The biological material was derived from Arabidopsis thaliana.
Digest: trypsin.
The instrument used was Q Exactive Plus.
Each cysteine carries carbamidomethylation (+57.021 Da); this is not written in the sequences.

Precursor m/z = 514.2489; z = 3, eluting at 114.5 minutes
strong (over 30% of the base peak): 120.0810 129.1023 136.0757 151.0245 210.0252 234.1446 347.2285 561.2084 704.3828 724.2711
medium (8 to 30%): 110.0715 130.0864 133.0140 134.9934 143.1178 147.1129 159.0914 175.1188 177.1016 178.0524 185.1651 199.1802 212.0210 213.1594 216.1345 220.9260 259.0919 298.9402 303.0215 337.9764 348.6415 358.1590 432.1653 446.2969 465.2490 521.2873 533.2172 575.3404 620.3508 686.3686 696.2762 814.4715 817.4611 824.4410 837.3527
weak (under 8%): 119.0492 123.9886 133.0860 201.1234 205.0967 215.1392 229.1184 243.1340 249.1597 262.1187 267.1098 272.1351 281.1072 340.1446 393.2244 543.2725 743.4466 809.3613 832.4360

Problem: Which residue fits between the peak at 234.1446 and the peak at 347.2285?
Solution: The gap is 113.0839, which matches leucine or isoleucine (L/I), residue mass 113.0841.

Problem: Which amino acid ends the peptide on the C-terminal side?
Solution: That is lysine (K).

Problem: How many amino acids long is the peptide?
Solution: Number of residues: 12.

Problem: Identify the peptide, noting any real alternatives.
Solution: DRCEYLEEVLSK
Confidence: 99%
Alternative assignments: none close

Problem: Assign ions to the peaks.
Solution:
ion	m/z
y1-H2O	129.1023
y1-NH3	130.0864
imm Y	136.0757
y1	147.1129
int. VL-CO	185.1651
int. LS	201.1234
int. VL	213.1594
y4-NH3 2+	215.1392
y2-H2O	216.1345
int. EV	229.1184
y2	234.1446
int. LE	243.1340
int. EE	259.0919
b2	272.1351
b4 2+	281.1072
y3	347.2285
int. EEV	358.1590
b3	432.1653
y4	446.2969
a4	533.2172
b4	561.2084
y5	575.3404
y6-H2O	686.3686
a5	696.2762
y6	704.3828
b5	724.2711
a6	809.3613
y7	817.4611
b6	837.3527